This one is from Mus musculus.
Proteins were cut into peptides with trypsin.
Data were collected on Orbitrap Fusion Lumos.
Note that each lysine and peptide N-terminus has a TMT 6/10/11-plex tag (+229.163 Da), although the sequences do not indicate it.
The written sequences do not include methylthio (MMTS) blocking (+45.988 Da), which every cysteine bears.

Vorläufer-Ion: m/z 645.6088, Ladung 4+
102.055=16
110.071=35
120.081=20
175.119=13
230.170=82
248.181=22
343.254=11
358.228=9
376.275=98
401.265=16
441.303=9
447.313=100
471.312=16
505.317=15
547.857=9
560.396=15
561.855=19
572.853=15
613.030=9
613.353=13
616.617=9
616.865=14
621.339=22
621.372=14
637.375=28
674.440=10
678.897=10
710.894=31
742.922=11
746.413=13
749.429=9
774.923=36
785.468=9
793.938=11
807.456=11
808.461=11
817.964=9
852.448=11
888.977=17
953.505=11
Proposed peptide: VKN[Deamidated]LTEEM[Oxidation]AGLDENIAK, probability 0.98
Modified residues: deamidation on N3 and oxidation on M8 | Chemical formula: C103[13C]12H194N23[15N]3O37S | Calculated mass: 2578.4133 Da | Matched intensity: 59% | Residues the ladder does not order: V1-N3, L4-E6, L11-D12
Peak annotations: 376.275 = y1; 447.313 = y2; 560.396 = y3; 674.440 = y4; 401.265 = b3++; 572.853 = b6++; 637.375 = b7++; 710.894 = b8++; 746.413 = b9++; 774.923 = b10++; 888.977 = b12++; 953.505 = b13++; 785.468 = y5-H2O; 102.055 = immonium E; 230.170 = cleaved tag